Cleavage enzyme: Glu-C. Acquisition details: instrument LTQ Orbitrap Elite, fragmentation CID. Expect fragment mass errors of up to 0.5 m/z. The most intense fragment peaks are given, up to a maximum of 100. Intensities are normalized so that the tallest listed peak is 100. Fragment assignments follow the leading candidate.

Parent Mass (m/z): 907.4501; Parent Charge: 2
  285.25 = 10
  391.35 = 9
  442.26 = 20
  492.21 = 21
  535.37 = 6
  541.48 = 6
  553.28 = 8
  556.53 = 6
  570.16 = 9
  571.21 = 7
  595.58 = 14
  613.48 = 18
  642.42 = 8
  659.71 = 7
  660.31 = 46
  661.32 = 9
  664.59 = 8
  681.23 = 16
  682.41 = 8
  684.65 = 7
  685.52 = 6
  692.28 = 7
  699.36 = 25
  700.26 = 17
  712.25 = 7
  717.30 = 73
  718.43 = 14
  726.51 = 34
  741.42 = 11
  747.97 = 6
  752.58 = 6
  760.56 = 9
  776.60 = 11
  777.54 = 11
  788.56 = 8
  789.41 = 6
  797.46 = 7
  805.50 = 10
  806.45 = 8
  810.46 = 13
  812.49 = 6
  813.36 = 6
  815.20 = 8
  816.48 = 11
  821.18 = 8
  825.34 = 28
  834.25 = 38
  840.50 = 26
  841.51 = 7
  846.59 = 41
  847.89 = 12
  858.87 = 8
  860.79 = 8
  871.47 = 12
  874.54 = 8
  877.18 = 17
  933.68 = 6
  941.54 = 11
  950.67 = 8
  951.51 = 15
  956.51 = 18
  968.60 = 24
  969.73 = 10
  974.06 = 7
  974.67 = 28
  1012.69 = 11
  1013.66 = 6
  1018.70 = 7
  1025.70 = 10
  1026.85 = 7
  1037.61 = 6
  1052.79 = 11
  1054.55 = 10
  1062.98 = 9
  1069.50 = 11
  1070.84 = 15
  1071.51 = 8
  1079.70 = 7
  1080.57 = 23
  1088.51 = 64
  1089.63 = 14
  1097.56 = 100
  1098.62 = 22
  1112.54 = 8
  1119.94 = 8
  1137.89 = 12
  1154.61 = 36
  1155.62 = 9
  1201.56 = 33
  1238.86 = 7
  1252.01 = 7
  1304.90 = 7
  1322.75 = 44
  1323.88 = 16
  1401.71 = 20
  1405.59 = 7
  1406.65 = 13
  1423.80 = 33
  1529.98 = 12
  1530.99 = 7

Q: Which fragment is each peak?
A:
b3+: 285.25
y4+: 492.21
b6+: 613.48
y6+: 660.31
y6+ isotope: 661.32
y7-H2O+: 699.36
y7+: 717.30
y7+ isotope: 718.43
b7+: 726.51
a8+: 812.49
y15++: 815.20
b16++: 834.25
b8+: 840.50
b8+ isotope: 841.51
y8+: 846.59
b9-H2O+: 950.67
b9-NH3+: 951.51
b9+: 968.60
b9+ isotope: 969.73
y10-NH3+: 1071.51
b10-H2O+: 1079.70
b10-NH3+: 1080.57
y10+: 1088.51
y10+ isotope: 1089.63
b10+: 1097.56
b10+ isotope: 1098.62
b11+: 1154.61
b11+ isotope: 1155.62
y11+: 1201.56
b13+: 1322.75
b13+ isotope: 1323.88
y13+: 1401.71
b14+: 1423.80

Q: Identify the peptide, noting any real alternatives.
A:
#1 NAVKSLLNQEGPATNEE	99%

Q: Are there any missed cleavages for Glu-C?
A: The chain stayed uncut after E10 and E16, which makes 2.

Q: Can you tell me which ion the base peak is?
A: Assignment for m/z 1097.56: b10+, i.e. the first 10 residues (NAVKSLLNQE), charge 1+.

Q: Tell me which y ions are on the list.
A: y4, y6, y7, y8, y10, y11, y13 and y15.

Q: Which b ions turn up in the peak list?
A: b3, b6, b7, b8, b9, b10, b11, b13, b14 and b16.